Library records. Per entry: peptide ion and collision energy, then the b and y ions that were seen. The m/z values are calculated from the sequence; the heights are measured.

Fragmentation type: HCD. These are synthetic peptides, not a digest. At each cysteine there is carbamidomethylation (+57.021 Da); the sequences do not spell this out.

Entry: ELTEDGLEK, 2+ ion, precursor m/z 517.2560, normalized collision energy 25
147.113=13.0 <y1+>; 243.134=20.0 <b2+>; 276.155=12.0 <y2+>; 344.182=2.0 <b3+>; 389.239=2.0 <y3+>; 396.193=80.0 <y7++>;
446.261=26.0 <y4+>; 452.735=4.0 <y8++>; 561.288=63.0 <y5+>; 645.273=1.0 <b6+>; 690.330=54.0 <y6+>; 791.378=100.0 <y7+>;
904.462=2.0 <y8+>

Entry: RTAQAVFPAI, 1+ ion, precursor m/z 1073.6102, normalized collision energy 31
258.156=15.4 <b2+>; 300.192=56.9 <y3+>; 329.193=12.3 <b3+>; 447.260=67.7 <y4+>; 457.252=20.0 <b4+>; 528.289=33.8 <b5+>;
627.357=50.8 <b6+>; 774.426=100.0 <b7+>; 942.516=44.6 <b9+>

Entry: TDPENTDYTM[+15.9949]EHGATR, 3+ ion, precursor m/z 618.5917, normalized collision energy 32
175.119=16.7 <y1+>; 217.082=54.2 <b2+>; 271.146=16.7 <y5++>; 276.167=14.6 <y2+>; 335.667=4.2 <y6++>; 347.204=12.5 <y3+>;
404.225=83.3 <y4+>; 409.185=12.5 <y7++>; 459.709=27.1 <y8++>; 541.240=60.4 <y9++>; 557.220=29.2 <b5+>; 598.754=33.3 <y10++>;
649.278=47.9 <y11++>; 670.327=35.4 <y6+>; 706.299=100.0 <y12++>; 770.820=56.3 <y13++>; 817.362=18.8 <y7+>; 819.347=52.1 <y14++>;
918.410=33.3 <y8+>; 1081.473=18.8 <y9+>; 1196.500=16.7 <y10+>; 1297.548=4.2 <y11+>

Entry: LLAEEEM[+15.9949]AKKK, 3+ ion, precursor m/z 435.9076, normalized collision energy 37
147.113=100.0 <y1+>; 227.175=86.9 <b2+>; 275.208=97.4 <y2+>; 298.213=5.3 <b3+>; 375.713=7.9 <y6++>; 403.303=44.7 <y3+>;
440.234=26.3 <y7++>; 474.340=60.5 <y4+>; 504.755=26.3 <y8++>; 540.274=52.6 <y9++>; 556.298=2.6 <b5+>; 596.816=7.9 <y10++>;
621.375=42.1 <y5+>; 750.418=50.0 <y6+>; 879.460=65.8 <y7+>; 1008.503=26.3 <y8+>; 1079.540=13.2 <y9+>

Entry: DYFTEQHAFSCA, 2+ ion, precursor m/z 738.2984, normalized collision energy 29
250.086=83.0 <y2+>; 279.098=100.0 <b2+>; 337.118=48.0 <y3+>; 426.166=24.0 <b3+>; 484.186=4.0 <y4+>; 527.214=12.0 <b4+>;
555.223=4.0 <y5+>; 656.256=4.0 <b5+>; 692.282=21.0 <y6+>; 784.315=6.0 <b6+>; 820.341=17.0 <y7+>; 921.374=16.0 <b7+>;
949.383=31.0 <y8+>; 992.411=42.0 <b8+>; 1050.431=66.0 <y9+>; 1139.479=40.0 <b9+>; 1197.499=35.0 <y10+>; 1226.511=11.0 <b10+>

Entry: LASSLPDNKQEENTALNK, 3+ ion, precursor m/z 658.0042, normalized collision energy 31
147.113=19.0 <y1+>; 185.128=4.0 <b2+>; 261.156=73.0 <y2+>; 272.160=1.0 <b3+>; 273.666=1.0 <y5++>; 359.193=17.0 <b4+>;
374.240=40.0 <y3+>; 445.277=32.0 <y4+>; 463.751=17.0 <b9++>; 472.277=11.0 <b5+>; 523.759=2.0 <y9++>; 527.780=29.0 <b10++>;
546.325=28.0 <y5+>; 592.301=11.0 <b11++>; 660.367=60.0 <y6+>; 764.368=6.0 <b14++>; 789.410=100.0 <y7+>; 918.453=85.0 <y8+>;
926.494=26.0 <b9+>; 1046.511=10.0 <y9+>; 1054.553=13.0 <b10+>; 1183.595=5.0 <b11+>; 1312.638=2.0 <b12+>

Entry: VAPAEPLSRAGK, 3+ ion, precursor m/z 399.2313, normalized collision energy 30
147.113=13.0 <y1+>; 171.113=27.0 <b2+>; 204.134=2.0 <y2+>; 275.171=2.0 <y3+>; 316.198=1.0 <y6++>; 364.724=69.0 <y7++>;
429.246=4.0 <y8++>; 431.272=2.0 <y4+>; 464.764=11.0 <y9++>; 513.291=26.0 <y10++>; 518.305=18.0 <y5+>; 548.809=2.0 <y11++>;
631.389=13.0 <y6+>; 728.441=100.0 <y7+>; 857.484=19.0 <y8+>; 928.521=20.0 <y9+>

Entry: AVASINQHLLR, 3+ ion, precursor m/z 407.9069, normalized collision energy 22
171.113=15.0 <b2+>; 175.119=2.0 <y1+>; 242.150=2.0 <b3+>; 288.203=2.0 <y2+>; 390.727=5.0 <y6++>; 401.287=2.0 <y3+>;
447.269=9.0 <y7++>; 490.785=18.0 <y8++>; 526.304=100.0 <y9++>; 538.346=4.0 <y4+>; 575.838=3.0 <y10++>; 666.405=2.0 <y5+>;
780.448=7.0 <y6+>

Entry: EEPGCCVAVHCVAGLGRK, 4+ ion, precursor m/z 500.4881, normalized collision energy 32
147.113=31.0 <y1+>; 259.092=27.0 <b2+>; 265.674=10.0 <y5++>; 301.193=4.0 <y6++>; 333.184=4.0 <y9+++>; 360.235=25.0 <y3+>;
430.742=15.0 <y8++>; 499.272=60.0 <y9++>; 529.595=6.0 <y14+++>; 530.341=41.0 <y5+>; 548.602=6.0 <y15+++>; 548.806=26.0 <y10++>;
580.953=100.0 <y16+++>; 584.324=55.0 <y11++>; 601.378=44.0 <y6+>; 633.859=20.0 <y12++>; 700.446=24.0 <y7+>; 713.874=35.0 <y13++>;
793.889=9.0 <y14++>; 822.400=27.0 <y15++>; 860.477=34.0 <y8+>; 997.536=6.0 <y9+>

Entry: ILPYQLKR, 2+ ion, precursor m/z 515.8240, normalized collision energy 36
175.119=15.0 <y1+>; 227.175=8.0 <b2+>; 303.214=4.0 <y2+>; 354.214=8.0 <y5++>; 402.740=53.0 <y6++>; 416.298=10.0 <y3+>;
459.282=3.0 <y7++>; 544.357=36.0 <y4+>; 707.420=42.0 <y5+>; 804.473=100.0 <y6+>; 917.557=3.0 <y7+>

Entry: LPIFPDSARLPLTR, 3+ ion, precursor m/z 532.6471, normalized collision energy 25
211.144=33.3 <b2+>; 324.228=8.3 <b3+>; 457.283=16.7 <y8++>; 471.297=5.6 <b4+>; 563.322=77.8 <y10++>; 636.857=91.7 <y11++>;
693.399=100.0 <y12++>; 741.925=41.7 <y13++>

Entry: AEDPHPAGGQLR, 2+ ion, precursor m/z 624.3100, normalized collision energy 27
175.119=2.0 <y1+>; 201.087=2.0 <b2+>; 316.114=3.0 <b3+>; 349.701=2.0 <y7++>; 413.167=2.0 <b4+>; 418.230=10.0 <y8++>;
466.757=100.0 <y9++>; 524.270=9.0 <y10++>; 530.305=4.0 <y5+>; 550.226=20.0 <b5+>; 588.791=2.0 <y11++>; 601.342=3.0 <y6+>;
698.394=97.0 <y7+>; 718.315=2.0 <b7+>; 835.453=4.0 <y8+>; 932.506=4.0 <y9+>; 1047.533=2.0 <y10+>; 1073.501=1.0 <b11+>

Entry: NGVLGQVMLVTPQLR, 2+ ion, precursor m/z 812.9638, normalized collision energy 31
172.072=33.0 <b2+>; 175.119=10.0 <y1+>; 271.140=100.0 <b3+>; 288.203=52.0 <y2+>; 384.224=11.0 <b4+>; 441.246=4.0 <b5+>;
513.314=42.0 <y4+>; 569.304=6.0 <b6+>; 614.362=55.0 <y5+>; 668.373=9.0 <b7+>; 713.430=42.0 <y6+>; 799.413=4.0 <b8+>;
826.515=38.0 <y7+>; 912.497=2.0 <b9+>; 957.555=79.0 <y8+>; 1011.566=1.0 <b10+>; 1056.623=44.0 <y9+>; 1112.613=2.0 <b11+>;
1184.682=16.0 <y10+>; 1241.703=61.0 <y11+>; 1337.725=11.0 <b13+>; 1354.787=34.0 <y12+>

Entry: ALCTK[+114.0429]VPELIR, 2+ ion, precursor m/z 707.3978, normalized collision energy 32
175.119=11.0 <y1+>; 185.128=9.0 <b2+>; 288.203=3.0 <y2+>; 345.159=11.0 <b3+>; 401.287=5.0 <y3+>; 446.207=2.0 <b4+>;
484.798=3.0 <y7++>; 530.330=2.0 <y4+>; 535.322=5.0 <y8++>; 615.337=15.0 <y9++>; 627.382=100.0 <y5+>; 671.879=3.0 <y10++>;
688.345=5.0 <b5+>; 726.451=44.0 <y6+>; 787.413=7.0 <b6+>; 968.589=30.0 <y7+>; 1069.636=35.0 <y8+>; 1229.667=18.0 <y9+>